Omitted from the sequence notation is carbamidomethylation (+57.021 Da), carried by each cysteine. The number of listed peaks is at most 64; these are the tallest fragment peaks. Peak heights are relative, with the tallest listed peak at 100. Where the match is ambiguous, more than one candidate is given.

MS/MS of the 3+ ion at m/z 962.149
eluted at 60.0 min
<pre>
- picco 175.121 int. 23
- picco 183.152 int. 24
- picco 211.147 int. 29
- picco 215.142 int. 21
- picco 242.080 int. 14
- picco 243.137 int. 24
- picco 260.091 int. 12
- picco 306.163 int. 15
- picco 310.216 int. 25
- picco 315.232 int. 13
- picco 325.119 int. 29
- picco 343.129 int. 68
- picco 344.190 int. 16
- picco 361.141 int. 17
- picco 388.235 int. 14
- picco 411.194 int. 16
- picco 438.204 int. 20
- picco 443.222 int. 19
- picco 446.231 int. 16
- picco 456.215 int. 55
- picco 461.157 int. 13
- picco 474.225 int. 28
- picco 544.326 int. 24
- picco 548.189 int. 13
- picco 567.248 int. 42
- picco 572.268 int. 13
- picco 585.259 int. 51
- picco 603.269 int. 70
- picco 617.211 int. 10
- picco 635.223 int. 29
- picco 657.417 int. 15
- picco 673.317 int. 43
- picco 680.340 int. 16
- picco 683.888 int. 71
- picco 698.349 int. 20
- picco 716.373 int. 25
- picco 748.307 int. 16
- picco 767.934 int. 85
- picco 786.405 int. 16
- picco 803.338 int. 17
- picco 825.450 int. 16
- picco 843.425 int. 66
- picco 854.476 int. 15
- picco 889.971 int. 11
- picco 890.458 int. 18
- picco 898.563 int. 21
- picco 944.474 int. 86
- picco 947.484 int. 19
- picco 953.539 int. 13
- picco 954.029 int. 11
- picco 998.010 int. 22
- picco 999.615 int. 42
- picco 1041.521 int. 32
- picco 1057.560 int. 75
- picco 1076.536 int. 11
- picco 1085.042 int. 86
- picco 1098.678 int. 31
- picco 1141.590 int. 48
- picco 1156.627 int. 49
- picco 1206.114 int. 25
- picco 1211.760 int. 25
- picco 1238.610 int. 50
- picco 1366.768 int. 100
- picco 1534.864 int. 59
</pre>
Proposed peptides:
1. DGSTLEISSTDEDPAPIVLTGITEHMR: 0.99
Modified residues: none; Molecular formula: C121H198N32O47S; Theoretical neutral mass: 2883.3808 Da; Intensity explained: 73%; Protein: Hydroxymethylglutaryl-CoA synthase (RAK27_11100, A0AAW9K688); Protein positions: 358-384; Taxon: Carnobacterium maltaromaticum; Neutral mass: 2883.425 Da; Residues the ladder does not order: D1-S3, P14-A15, P16-I17
Peak annotations: y1 = 175.121; y2 = 306.163; y3 = 443.222; y4 = 572.268; y5 = 673.317; y6 = 786.405; y7 = 843.425; y8 = 944.474; y9 = 1057.560; y10 = 1156.627; y12 = 1366.768; y12^2 = 683.888; y14 = 1534.864; y14^2 = 767.934; y15^2 = 825.450; y16^2 = 889.971; y17^2 = 947.484; y18^2 = 998.010; y19^2 = 1041.521; y20^2 = 1085.042; y21^2 = 1141.590; y22^2 = 1206.114; b3 = 260.091; b4 = 361.141; b5 = 474.225; b6 = 603.269; y20-NH3^2 = 1076.536; b3-H2O = 242.080; b4-H2O = 343.129; b5-H2O = 456.215; b6-H2O = 585.259; b7-H2O = 698.349; a5 = 446.231; PI-CO internal = 183.152; PI internal = 211.147; TL internal = 215.142; LE internal = 243.137; PIV internal = 310.216; TDED internal = 461.157

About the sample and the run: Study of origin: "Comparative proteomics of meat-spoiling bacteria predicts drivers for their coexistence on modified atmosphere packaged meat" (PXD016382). Recorded for this sample: material: bacterial cells; medium: meat simulation medium; time: exponential growth phase. Enzymatic digestion was performed using trypsin. MS/MS on Q Exactive HF-X, fragmentation by HCD.